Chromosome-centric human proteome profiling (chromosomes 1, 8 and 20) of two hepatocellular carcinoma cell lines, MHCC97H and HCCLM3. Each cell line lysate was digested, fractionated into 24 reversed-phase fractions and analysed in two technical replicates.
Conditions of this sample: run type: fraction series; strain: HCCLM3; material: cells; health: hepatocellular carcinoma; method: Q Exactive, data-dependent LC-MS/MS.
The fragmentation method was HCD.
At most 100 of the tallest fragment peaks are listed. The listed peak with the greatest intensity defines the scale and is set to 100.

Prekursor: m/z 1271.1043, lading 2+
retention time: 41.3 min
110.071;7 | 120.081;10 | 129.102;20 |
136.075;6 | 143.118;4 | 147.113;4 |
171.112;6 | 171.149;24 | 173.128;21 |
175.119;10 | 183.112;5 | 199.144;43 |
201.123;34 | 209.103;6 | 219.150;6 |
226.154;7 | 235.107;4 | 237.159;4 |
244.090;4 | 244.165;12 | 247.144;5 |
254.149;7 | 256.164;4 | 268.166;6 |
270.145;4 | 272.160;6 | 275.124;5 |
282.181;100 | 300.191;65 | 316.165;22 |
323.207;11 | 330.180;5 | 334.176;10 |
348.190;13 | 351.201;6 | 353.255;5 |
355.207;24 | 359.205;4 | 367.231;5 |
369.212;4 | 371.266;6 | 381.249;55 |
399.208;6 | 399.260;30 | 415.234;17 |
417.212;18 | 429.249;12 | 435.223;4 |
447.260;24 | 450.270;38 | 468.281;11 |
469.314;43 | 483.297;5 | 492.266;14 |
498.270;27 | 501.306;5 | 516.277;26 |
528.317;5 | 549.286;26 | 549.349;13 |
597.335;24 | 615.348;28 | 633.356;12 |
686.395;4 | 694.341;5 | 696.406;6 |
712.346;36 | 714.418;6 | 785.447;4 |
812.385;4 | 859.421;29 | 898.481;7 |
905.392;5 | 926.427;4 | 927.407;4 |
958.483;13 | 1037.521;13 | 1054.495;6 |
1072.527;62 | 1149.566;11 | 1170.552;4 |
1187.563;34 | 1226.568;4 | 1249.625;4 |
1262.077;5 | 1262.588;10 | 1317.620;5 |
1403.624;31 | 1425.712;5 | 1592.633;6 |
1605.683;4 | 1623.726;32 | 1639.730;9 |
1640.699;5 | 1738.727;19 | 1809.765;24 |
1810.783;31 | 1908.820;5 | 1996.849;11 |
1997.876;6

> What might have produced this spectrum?
VVTVFSVADGYSEN[+0.9840]NVFYGHHAK
Probability correct: 0.95
Not ruled out: none

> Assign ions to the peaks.
147.113 is y1; 355.207 is y3; 492.266 is y4; 549.286 is y5; 712.346 is y6; 859.421 is y7; 958.483 is y8; 1072.527 is y9; 1187.563 is y10; 1403.624 is y12; 1623.726 is y14; 1738.727 is y15; 1809.765 is y16; 905.392 is y16++; 1908.820 is y17; 199.144 is b2; 300.191 is b3; 399.260 is b4; 633.356 is b6; 129.102 is y1-H2O; 201.123 is y2-NH3; 1605.683 is y14-H2O; 282.181 is b3-H2O; 381.249 is b4-H2O; 528.317 is b5-H2O; 615.348 is b6-H2O; 714.418 is b7-H2O; 785.447 is b8-H2O; 171.149 is a2; 371.266 is a4; 1262.077 is precursor-H2O++; 1262.588 is precursor-NH3++; 143.118 is int. VA-CO; 171.112 is int. VA; 209.103 is int. HA; 219.150 is int. VF-CO; 235.107 is int. FS; 244.090 is int. ADG; 247.144 is int. VF; 275.124 is int. HH; 316.165 is int. VFS-H2O; 330.180 is int. TVF-H2O; 334.176 is int. VFS; 348.190 is int. TVF; 435.223 is int. TVFS; 447.260 is int. VTVF; 110.071 is Imm-H; 120.081 is Imm-F; 136.075 is Imm-Y; 1810.783 is y16 M+1

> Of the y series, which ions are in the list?
y1, y3, y4, y5, y6, y7, y8, y9, y10, y12, y14, y15, y16 and y17.

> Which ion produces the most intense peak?
The ion b3-H2O gives the peak at m/z 282.181; it corresponds to the first 3 residues (VVT), charge 1+ after loss of water.

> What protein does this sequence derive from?
WD repeat-containing protein 1 (WDR1, O75083), residues 512 to 534.